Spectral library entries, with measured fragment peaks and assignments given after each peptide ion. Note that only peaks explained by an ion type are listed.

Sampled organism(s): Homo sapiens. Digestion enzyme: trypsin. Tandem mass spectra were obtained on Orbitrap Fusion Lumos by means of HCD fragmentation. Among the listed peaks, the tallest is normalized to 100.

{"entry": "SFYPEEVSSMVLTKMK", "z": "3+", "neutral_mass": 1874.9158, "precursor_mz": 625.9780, "peaks": [[120.081, 14, "imm. F"], [129.102, 10, "y1-H2O"], [130.086, 2, "y1-NH3"], [136.076, 54, "imm. Y"], [147.113, 5, "y1"], [197.128, 1, "LT-H2O internal"], [199.107, 5, "PE-CO internal"], [207.113, 90, "a2"], [215.140, 2, "LT internal"], [227.102, 11, "PE internal"], [230.150, 2, "TK internal"], [235.107, 35, "b2"], [254.149, 4, "y4 2+"], [259.092, 1, "EE internal"], [261.123, 3, "y2-NH3"], [278.153, 5, "y2"], [356.145, 13, "PEE internal"], [360.229, 2, "y6 2+"], [390.167, 2, "YPE internal"], [398.171, 5, "b3"], [406.247, 4, "y3"], [455.213, 8, "PEEV internal"], [493.591, 9, "y13 3+"], [507.296, 9, "y4"], [512.781, 1, "y9 2+"], [542.247, 2, "PEEVS internal"], [547.945, 8, "y14 3+"], [562.313, 2, "y10 2+"], [617.830, 2, "y11-H2O 2+"], [620.382, 12, "y5"], [682.354, 3, "y12-H2O 2+"], [691.356, 8, "y12 2+"], [719.452, 8, "y6"], [730.874, 6, "y13-H2O 2+"], [739.883, 100, "y13 2+"], [812.418, 3, "y14-H2O 2+"], [812.903, 3, "y14-NH3 2+"], [821.415, 66, "y14 2+"], [850.492, 4, "y7"], [937.523, 8, "y8"], [1024.554, 23, "y9"], [1123.623, 8, "y10"], [1252.664, 13, "y11"], [1363.708, 1, "y12-H2O"], [1381.704, 7, "y12"]]}
Posterior probability: 99%

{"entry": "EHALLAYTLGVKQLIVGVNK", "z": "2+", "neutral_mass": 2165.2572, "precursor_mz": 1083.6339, "peaks": [[129.102, 28, "y1-H2O"], [130.085, 7, "y1-NH3"], [136.075, 14, "imm. Y"], [147.112, 10, "y1"], [213.158, 7, "IV internal"], [244.128, 12, "y2-NH3"], [249.097, 20, "b2-H2O"], [261.155, 41, "y2"], [267.108, 54, "b2"], [298.211, 10, "ALL internal"], [320.134, 19, "b3-H2O"], [338.145, 100, "b3"], [360.224, 15, "y3"], [417.245, 71, "y4"], [433.219, 36, "b4-H2O"], [451.229, 83, "b4"], [516.314, 46, "y5"], [536.316, 17, "a5"], [546.302, 21, "b5-H2O"], [564.313, 78, "b5"], [607.357, 13, "a6"], [617.340, 14, "b6-H2O"], [629.398, 11, "y6"], [635.349, 93, "b6"], [742.485, 16, "y7"], [770.421, 11, "a7"], [798.414, 43, "b7"], [870.545, 18, "y8"], [881.447, 20, "b8-H2O"], [899.465, 35, "b8"], [950.582, 18, "y18 2+"], [951.078, 32, "y18 2+ M+1"], [953.572, 8, "b18 2+"], [954.073, 11, "b18 2+ M+1"], [994.528, 33, "b9-H2O"], [998.641, 31, "y9"], [1012.541, 22, "b9"], [1069.556, 21, "b10"], [1074.642, 48, "p-H2O 2+"], [1075.129, 66, "p-NH3 2+"], [1154.723, 72, "y11"], [1168.626, 31, "b11"], [1368.860, 52, "y13"], [1531.920, 64, "y14"], [1532.921, 69, "y14 M+1"], [1602.959, 85, "y15"], [1650.940, 19, "b15"], [1716.028, 41, "y16"], [1829.128, 14, "y17"]]}
Posterior probability: 99%

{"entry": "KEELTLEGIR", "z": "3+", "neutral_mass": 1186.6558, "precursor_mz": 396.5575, "peaks": [[143.118, 23, "GI-CO internal"], [158.092, 13, "y1-NH3"], [171.112, 9, "GI internal"], [175.119, 67, "y1"], [187.144, 8, "LT-CO internal"], [197.129, 8, "LT-H2O internal"], [215.139, 11, "LT internal"], [225.122, 4, "EL-H2O internal"], [240.134, 11, "b2-H2O"], [243.131, 8, "EL internal"], [258.144, 11, "b2"], [271.176, 5, "y2-NH3"], [288.203, 20, "y2"], [292.651, 3, "b5-NH3 2+"], [294.180, 4, "y5 2+"], [328.196, 5, "y3-NH3"], [345.224, 73, "y3"], [359.190, 7, "a3"], [369.180, 5, "b3-H2O"], [387.185, 14, "b3"], [456.257, 25, "y4-H2O"], [474.266, 100, "y4"], [482.261, 5, "b4-H2O"], [500.270, 22, "b4"], [573.319, 6, "a5"], [583.309, 32, "b5-H2O"], [587.351, 27, "y5"], [601.317, 30, "b5"], [714.399, 6, "b6"]]}
Posterior probability: 99%

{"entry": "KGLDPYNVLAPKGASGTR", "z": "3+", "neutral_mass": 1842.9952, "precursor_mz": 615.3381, "peaks": [[136.076, 52, "imm. Y"], [141.102, 9, "b3-H2O 2+"], [175.119, 45, "y1"], [186.123, 13, "b2"], [387.218, 42, "y8 2+"], [394.700, 9, "b7 2+"], [414.234, 30, "b4"], [422.736, 8, "y9 2+"], [444.236, 14, "b8 2+"], [548.276, 38, "y6"], [609.673, 22, "p-NH3 3+"], [676.366, 10, "y7"], [715.890, 70, "y14 2+"], [773.423, 100, "y8"], [788.392, 35, "b7"], [829.952, 10, "y16 2+"], [844.464, 33, "y9"], [858.461, 39, "y17 2+"], [887.453, 44, "b8"], [957.536, 24, "y10"], [1000.540, 17, "b9"], [1071.593, 26, "b10"]]}
Posterior probability: 99%

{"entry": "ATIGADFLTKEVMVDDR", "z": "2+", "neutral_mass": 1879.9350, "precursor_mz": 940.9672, "peaks": [[120.081, 64, "imm. F"], [173.091, 13, "b2"], [175.119, 100, "y1"], [268.165, 20, "b3-H2O"], [290.144, 30, "y2"], [405.177, 19, "y3"], [734.344, 28, "y6"], [798.390, 26, "y14 2+"], [854.929, 18, "y15 2+"], [863.390, 35, "y7"], [931.957, 46, "p-H2O 2+"], [1092.529, 40, "y9"], [1352.702, 19, "y11"], [1595.747, 24, "y14"]]}
Posterior probability: 90%